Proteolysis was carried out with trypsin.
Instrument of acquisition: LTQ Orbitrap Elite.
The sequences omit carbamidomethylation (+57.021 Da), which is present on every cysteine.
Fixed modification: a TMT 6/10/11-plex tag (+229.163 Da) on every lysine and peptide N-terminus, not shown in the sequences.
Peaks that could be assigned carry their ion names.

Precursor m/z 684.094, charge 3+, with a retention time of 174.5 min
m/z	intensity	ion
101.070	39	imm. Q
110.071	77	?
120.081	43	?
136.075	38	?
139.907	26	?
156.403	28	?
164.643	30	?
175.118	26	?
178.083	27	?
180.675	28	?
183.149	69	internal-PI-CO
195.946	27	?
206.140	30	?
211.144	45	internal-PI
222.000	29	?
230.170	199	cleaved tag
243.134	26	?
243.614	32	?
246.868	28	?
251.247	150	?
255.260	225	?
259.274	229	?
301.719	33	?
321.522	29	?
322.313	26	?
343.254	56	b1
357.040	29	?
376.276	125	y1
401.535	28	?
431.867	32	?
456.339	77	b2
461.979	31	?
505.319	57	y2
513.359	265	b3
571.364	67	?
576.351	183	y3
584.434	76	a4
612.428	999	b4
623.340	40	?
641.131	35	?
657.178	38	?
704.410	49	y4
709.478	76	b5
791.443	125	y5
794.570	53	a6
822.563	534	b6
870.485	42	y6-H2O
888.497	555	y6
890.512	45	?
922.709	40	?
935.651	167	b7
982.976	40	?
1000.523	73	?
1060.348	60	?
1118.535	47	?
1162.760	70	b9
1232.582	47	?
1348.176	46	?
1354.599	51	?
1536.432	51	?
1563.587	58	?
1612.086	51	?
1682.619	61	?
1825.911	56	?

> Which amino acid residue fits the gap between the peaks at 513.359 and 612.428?
The observed gap, 99.069, agrees with the residue mass of valine (V), 99.068.

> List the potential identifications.
LLGVPIIVQPSQAEK
Certainty: 99%

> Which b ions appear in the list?
b1, b2, b3, b4, b5, b6, b7 and b9.

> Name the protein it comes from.
RNA-binding protein 39 (MGAL_10B015729, A0A8B6GHX5), residues 217 to 231.

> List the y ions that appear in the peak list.
y1, y2, y3, y4, y5 and y6.